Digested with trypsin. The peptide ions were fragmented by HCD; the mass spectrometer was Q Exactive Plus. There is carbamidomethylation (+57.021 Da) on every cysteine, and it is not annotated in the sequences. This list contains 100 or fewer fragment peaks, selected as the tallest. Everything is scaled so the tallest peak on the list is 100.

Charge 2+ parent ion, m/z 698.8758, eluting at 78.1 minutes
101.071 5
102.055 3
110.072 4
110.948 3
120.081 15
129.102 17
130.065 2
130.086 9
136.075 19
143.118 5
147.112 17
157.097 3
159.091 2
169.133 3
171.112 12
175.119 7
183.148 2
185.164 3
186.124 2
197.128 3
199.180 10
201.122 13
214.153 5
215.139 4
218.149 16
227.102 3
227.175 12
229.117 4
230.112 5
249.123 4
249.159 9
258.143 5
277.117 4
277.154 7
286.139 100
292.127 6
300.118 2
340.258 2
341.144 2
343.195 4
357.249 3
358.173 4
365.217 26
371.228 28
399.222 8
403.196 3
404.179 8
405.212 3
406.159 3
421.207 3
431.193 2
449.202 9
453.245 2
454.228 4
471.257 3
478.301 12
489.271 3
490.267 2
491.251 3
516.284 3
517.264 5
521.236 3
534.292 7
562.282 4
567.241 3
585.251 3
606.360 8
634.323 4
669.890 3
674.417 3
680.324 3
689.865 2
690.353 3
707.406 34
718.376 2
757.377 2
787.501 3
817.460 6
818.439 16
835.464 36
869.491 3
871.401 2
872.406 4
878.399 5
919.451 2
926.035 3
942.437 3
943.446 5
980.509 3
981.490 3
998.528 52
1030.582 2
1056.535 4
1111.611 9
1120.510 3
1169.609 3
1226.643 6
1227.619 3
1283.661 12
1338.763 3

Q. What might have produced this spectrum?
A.
- LGDLYQTQIFAK | confident, 99%

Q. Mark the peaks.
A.
147.112 y_1 +K
218.149 y_2 +A
365.217 y_3 +F
478.301 y_4 +I
606.360 y_5 +Q
707.406 y_6 +T
835.464 y_7 +Q
998.528 y_8 +Y
1111.611 y_9 +L
1226.643 y_10 +D
1283.661 y_11 +G
171.112 b_2 +LG
286.139 b_3 +D
399.222 b_4 +L
562.282 b_5 +Y
919.451 b_8 +QTQ
129.102 y_1-H2O
130.086 y_1-NH3
201.122 y_2-NH3
817.460 y_7-H2O
818.439 y_7-NH3
980.509 y_8-H2O
491.251 y_8-NH3++
143.118 a_2
258.143 a_3
371.228 a_4
534.292 a_5
689.865 parent-H2O++
229.117 internal-DL
230.112 internal-QT
249.159 internal-LY-CO
277.154 internal-LY
292.127 internal-YQ
343.195 internal-TQI
358.173 internal-QTQ
405.212 internal-LYQ
449.202 internal-GDLY
471.257 internal-QTQI
490.267 internal-TQIF
521.236 internal-YQTQ
101.071 Imm-Q
120.081 Imm-F
136.075 Imm-Y